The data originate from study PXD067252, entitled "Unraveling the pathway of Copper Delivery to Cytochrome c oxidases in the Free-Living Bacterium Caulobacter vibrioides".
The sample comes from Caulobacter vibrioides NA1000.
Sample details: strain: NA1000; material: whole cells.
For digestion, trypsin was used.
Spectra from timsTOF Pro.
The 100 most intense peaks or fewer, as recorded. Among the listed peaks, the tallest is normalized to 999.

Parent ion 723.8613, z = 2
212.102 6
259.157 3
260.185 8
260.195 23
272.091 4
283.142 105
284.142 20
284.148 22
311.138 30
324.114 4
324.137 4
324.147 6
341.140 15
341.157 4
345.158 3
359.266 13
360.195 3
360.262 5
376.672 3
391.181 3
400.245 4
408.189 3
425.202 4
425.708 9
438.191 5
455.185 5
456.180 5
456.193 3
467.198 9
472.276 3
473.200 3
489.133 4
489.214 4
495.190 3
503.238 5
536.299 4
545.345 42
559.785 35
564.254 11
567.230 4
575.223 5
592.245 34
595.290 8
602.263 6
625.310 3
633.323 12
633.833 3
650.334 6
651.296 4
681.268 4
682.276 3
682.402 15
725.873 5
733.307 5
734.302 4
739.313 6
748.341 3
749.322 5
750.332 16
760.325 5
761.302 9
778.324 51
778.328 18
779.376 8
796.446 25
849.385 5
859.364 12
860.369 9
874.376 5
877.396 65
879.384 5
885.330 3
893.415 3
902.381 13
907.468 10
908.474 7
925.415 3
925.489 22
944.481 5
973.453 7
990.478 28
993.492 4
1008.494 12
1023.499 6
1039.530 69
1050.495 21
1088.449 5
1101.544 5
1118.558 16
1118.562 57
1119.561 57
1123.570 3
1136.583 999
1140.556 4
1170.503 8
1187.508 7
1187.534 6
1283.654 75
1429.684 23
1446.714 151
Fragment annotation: y2 260.195, y3 359.266, y4 545.345, y5 682.402, y6 796.446, y7 925.489, y8 1039.530, y9 1136.583, y10 1283.654, b2 311.138, b3 408.189, b7 902.381, b8 1088.449, b9 1187.534, y7-18 907.468, y9-18 1118.562, y9-17 1119.561, y9-18^2+ 559.785, y10-18^2+ 633.323, b9-17 1170.503, a2 283.142, precursor 1446.714, int PN 212.102, int HW 324.147, int NHW 438.191, int PNEN 455.185, int HWVL 536.299, int ENHW 567.230, int PNENH 592.245, int PNENHW 778.328, a2 iso1 284.148, int PNEN iso1 456.193, y7-18 iso1 908.474
Rank 1: YFPNENHWVLK
Match probability: 99%
Elemental formula: C70H95N17O17
Error: -0.8 ppm
Bonds covered: 9 of 10
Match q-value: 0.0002
Neutral mass: 1445.708 Da
Peptide ends: one end was not made by the enzyme
Order not shown by the fragments: L10-K11